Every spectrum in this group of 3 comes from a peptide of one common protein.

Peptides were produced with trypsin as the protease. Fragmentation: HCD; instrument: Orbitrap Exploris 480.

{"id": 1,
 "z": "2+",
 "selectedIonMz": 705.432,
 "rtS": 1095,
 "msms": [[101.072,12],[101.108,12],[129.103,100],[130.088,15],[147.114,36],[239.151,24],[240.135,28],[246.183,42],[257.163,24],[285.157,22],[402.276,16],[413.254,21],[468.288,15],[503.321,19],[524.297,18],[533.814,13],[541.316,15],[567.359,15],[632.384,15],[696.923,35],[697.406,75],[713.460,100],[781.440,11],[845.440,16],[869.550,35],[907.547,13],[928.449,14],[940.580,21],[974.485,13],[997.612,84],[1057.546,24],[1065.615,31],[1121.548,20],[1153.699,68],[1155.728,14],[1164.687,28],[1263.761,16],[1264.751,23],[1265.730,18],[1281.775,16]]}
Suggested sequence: KQGVGAGVPLTGVVK, 0.99
Peak assignments: 713.460 -> y7 | 129.103 -> y1-H2O | 997.612 -> y11 | 697.406 -> b8 | 1153.699 -> y13 | 246.183 -> y2 | 147.114 -> y1 | 696.923 -> parent-NH3(2+) | 869.550 -> y9 | 1065.615 -> b12 | 1164.687 -> b13 | 240.135 -> b2-NH3 | 239.151 -> b2-H2O | 257.163 -> b2 | 1264.751 -> y14-NH3 | 285.157 -> internal QGV | 940.580 -> y10 | 413.254 -> b4 | 503.321 -> y5 | 524.297 -> b12-H2O(2+) | 1281.775 -> y14 | 402.276 -> y4 | 1263.761 -> b14 | 567.359 -> internal PLTGVV | 130.088 -> y1-NH3 | 468.288 -> internal PLTGV | 632.384 -> b14(2+) | 541.316 -> b6 | 907.547 -> b10 | 101.108 -> a1 | 101.072 -> imm(Q)

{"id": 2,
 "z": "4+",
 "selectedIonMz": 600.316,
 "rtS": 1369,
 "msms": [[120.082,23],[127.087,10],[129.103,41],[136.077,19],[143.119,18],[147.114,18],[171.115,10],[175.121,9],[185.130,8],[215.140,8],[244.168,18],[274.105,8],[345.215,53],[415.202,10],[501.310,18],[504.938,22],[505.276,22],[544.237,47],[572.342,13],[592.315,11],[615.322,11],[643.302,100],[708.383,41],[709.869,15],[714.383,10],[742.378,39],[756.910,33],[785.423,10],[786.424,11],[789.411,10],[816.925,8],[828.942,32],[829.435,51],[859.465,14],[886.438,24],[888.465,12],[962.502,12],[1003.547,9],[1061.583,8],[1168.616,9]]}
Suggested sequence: REEEVVSGPPEKVGFDAAGVPTK, 0.99
Peak assignments: 643.302 -> b5 | 345.215 -> y3 | 544.237 -> b4 | 129.103 -> y1-H2O | 708.383 -> y14(2+) | 742.378 -> b6 | 756.910 -> y15(2+) | 828.942 -> y17(2+) | 886.438 -> b8 | 120.082 -> imm(F) | 505.276 -> y15(3+) M+1 | 504.938 -> y15(3+) | 501.310 -> y5 | 147.114 -> y1 | 709.869 -> b13-H2O(2+) | 572.342 -> y6 | 962.502 -> y10 | 888.465 -> y9-NH3 | 415.202 -> b7(2+) | 714.383 -> a6 | 785.423 -> y16(2+) | 1061.583 -> y11

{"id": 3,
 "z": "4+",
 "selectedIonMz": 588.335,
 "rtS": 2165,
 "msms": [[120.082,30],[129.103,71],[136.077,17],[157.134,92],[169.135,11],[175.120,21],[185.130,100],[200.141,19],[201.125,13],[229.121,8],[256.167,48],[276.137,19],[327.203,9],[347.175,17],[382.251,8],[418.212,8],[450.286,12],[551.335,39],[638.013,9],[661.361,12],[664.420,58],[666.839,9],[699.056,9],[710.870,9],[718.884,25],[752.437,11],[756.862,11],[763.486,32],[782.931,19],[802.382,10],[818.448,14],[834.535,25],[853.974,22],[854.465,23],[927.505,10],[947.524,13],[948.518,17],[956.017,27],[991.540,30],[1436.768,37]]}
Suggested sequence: LAALAGFAAKPDFDQAVLTFKR, 0.99
Peak assignments: 185.130 -> b2 | 157.134 -> a2 | 664.420 -> y5 | 256.167 -> b3 | 551.335 -> y4 | 1436.768 -> y12 | 763.486 -> y6 | 120.082 -> imm(F) | 991.540 -> y18(2+) | 956.017 -> y17(2+) | 718.884 -> y12(2+) | 834.535 -> y7 | 853.974 -> y15(2+) | 175.120 -> y1 | 782.931 -> y13(2+) | 276.137 -> internal AGF | 200.141 -> internal AK | 347.175 -> internal AGFA | 818.448 -> y14(2+) | 661.361 -> y18(3+) | 450.286 -> y3 | 927.505 -> y16(2+) | 699.056 -> y19(3+) | 327.203 -> internal AALA | 382.251 -> y6(2+)

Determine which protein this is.
Glycine--tRNA ligase beta subunit (glyS, A0A4P6HJZ1, Solidesulfovibrio carbinolicus).

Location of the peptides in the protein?
REEEVVSGPPEKVGFDAAGVPTK (65-87), LAALAGFAAKPDFDQAVLTFKR (567-588), KQGVGAGVPLTGVVK (595-609).

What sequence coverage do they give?
60 of 697 residues, which is 9%.